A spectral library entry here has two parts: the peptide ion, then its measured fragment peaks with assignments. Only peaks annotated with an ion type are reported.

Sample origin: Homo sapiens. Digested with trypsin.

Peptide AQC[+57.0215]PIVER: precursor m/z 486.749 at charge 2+
229.117	23 internal VE
287.133	14 y2-NH3
289.096	32 internal QC[+57.0215]
304.166	25 y2
307.181	21 y5 2+
310.212	21 internal PIV
343.109	15 b3-NH3
360.135	62 b3
371.175	123 internal C[+57.0215]PI
378.195	58 y6-H2O 2+
387.198	52 y6 2+
403.230	96 y3
439.250	14 internal PIVE
442.223	42 y7-H2O 2+
451.226	36 y7 2+
499.295	17 y4-NH3
516.312	136 y4
596.344	73 y5-NH3
613.365	999 y5
755.380	18 y6-H2O
756.370	63 y6-NH3
773.396	693 y6
884.420	46 y7-NH3
ID confidence: 0.99